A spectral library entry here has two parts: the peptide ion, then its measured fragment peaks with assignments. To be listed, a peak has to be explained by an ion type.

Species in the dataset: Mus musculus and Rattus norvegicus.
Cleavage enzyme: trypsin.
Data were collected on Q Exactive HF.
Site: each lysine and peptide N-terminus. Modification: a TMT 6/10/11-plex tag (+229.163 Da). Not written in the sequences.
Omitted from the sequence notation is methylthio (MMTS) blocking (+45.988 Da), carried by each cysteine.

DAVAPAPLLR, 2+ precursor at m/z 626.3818
141.101 <7> AP-CO internal; 158.091 <17> y1-NH3; 169.096 <20> AP internal
175.118 <63> y1; 183.148 <28> PL-CO internal; 211.143 <29> PL internal
230.169 <100> tag ion; 271.174 <14> y2-NH3; 345.195 <56> b1
379.230 <5> PAPL internal; 388.237 <28> a2; 416.231 <66> b2
481.308 <15> y4-NH3; 487.304 <14> a3; 498.337 <5> y4
515.300 <45> b3; 586.337 <70> b4; 666.426 <22> y6
737.459 <21> y7; 754.426 <41> b6; 836.530 <13> y8
907.564 <26> y9; 964.554 <11> b8
Match probability: 0.99

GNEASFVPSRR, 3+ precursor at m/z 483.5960
112.087 <17> imm. R-NH3; 120.080 <100> imm. F; 158.092 <18> y1-NH3
175.118 <90> y1; 185.091 <5> PS internal; 230.169 <68> tag ion
249.641 <4> y4-NH3++; 258.154 <16> y4++; 287.189 <14> b1
307.688 <5> y5++; 341.190 <11> PSR internal; 373.236 <12> a2
401.232 <32> b2; 477.593 <5> p-H2O+++; 497.290 <8> y4-H2O
498.275 <33> y4-NH3; 502.280 <36> a3; 515.302 <45> y4
530.274 <62> b3; 573.315 <9> a4; 601.311 <28> b4
660.345 <9> a5; 670.332 <26> b5-H2O; 688.342 <51> b5
807.412 <9> a6; 817.402 <4> b6-H2O; 835.413 <30> b6
934.469 <4> b7
Match probability: 0.99

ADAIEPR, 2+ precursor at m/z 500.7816
112.086 <14> imm. R-NH3; 158.091 <14> y1-NH3; 175.118 <66> y1
230.169 <100> tag ion; 255.143 <68> y2-NH3; 272.170 <27> y2
273.210 <30> a1; 301.205 <56> b1; 401.212 <30> y3
459.272 <8> a3; 487.269 <43> b3; 572.356 <9> a4
600.352 <57> b4; 700.358 <29> y6; 729.394 <56> b5
Match probability: 0.95

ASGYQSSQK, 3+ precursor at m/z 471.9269
136.075 <78> imm. Y; 147.076 <1> SS-CO internal; 175.070 <2> SS internal
198.086 <4> QS-H2O internal; 216.096 <4> QS internal; 230.169 <50> tag ion
244.156 <4> y2-NH3++; 252.669 <3> y2++; 273.211 <12> a1
287.671 <2> y3-NH3++; 296.184 <1> y3++; 301.206 <18> b1
360.242 <11> a2; 370.226 <4> b2-H2O; 376.273 <53> y1
388.237 <32> b2; 417.263 <17> a3; 427.248 <5> b3-H2O
445.258 <100> b3; 486.321 <3> y2-H2O; 487.305 <17> y2-NH3
504.332 <25> y2; 574.336 <1> y3-NH3; 580.326 <33> a4
591.363 <25> y3; 608.321 <56> b4; 660.386 <1> y4-H2O
661.371 <2> y4-NH3; 678.395 <27> y4; 708.386 <4> a5
736.378 <16> b5; 789.430 <1> y5-NH3; 805.399 <4> b6-H2O
823.408 <4> b6
Match probability: 0.99

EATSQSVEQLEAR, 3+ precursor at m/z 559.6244
158.091 <20> y1-NH3; 159.112 <11> SV-CO internal; 175.118 <38> y1
187.107 <4> SV internal; 201.122 <8> VE-CO internal; 229.117 <8> VE internal
229.127 <5> y2-NH3; 230.169 <100> tag ion; 240.096 <16> EQ-H2O internal
243.133 <8> LE internal; 246.154 <46> y2; 258.107 <15> EQ internal
331.216 <20> a1; 359.210 <53> b1; 375.196 <20> y3
402.253 <15> a2; 430.247 <58> b2; 488.280 <22> y4
503.300 <11> a3; 513.286 <20> b3-H2O; 531.295 <40> b3
590.332 <12> a4; 598.326 <4> y5-H2O; 599.310 <8> y5-NH3
600.316 <21> b4-H2O; 616.339 <28> y5; 618.326 <23> b4
727.370 <12> y6-H2O; 745.380 <63> y6; 815.405 <41> b6-H2O
833.414 <26> b6; 844.448 <21> y7; 931.477 <29> y8
Match probability: 0.99